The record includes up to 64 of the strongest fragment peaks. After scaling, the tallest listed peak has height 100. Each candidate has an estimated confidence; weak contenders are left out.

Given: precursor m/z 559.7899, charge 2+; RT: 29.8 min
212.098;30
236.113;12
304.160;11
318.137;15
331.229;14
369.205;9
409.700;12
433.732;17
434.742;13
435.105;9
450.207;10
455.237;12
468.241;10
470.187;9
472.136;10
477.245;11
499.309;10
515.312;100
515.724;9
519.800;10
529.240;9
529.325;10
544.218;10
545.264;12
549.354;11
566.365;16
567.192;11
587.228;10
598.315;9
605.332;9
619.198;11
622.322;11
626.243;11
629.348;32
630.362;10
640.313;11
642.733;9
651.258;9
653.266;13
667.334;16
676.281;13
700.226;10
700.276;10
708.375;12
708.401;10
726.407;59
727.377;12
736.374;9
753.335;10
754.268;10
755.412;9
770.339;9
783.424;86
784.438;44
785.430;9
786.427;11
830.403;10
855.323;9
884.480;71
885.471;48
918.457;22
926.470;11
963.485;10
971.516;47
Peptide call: FSTGPNPSIAK - 99%
Mods: none | Chemical formula: C50H79N13O16 | Monoisotopic mass: 1117.5768 Da | Precursor mass error: -10.3 ppm | Bonds covered: 7 of 10 | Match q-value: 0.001 | Measured neutral mass: 1117.565 Da | Specificity: one end was not made by the enzyme | Order not shown by the fragments: P7-S8, I9-K11
Fragment annotation: b3-H2O (318.14), y3 (331.23), y9-H2O(2+) (433.73), y10-H2O(2+) (477.25), y5 (515.31), b6-NH3 (587.23), y6 (629.35), y7-H2O (708.40), y7 (726.41), b8-H2O (770.34), y8 (783.42), y9 (884.48), y10 (971.52)

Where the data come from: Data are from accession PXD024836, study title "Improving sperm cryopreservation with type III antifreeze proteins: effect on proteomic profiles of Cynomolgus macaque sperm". The sample: organism: Macaca fascicularis; material: sperm. The enzyme used for digestion was trypsin. Acquisition instrument: timsTOF Pro.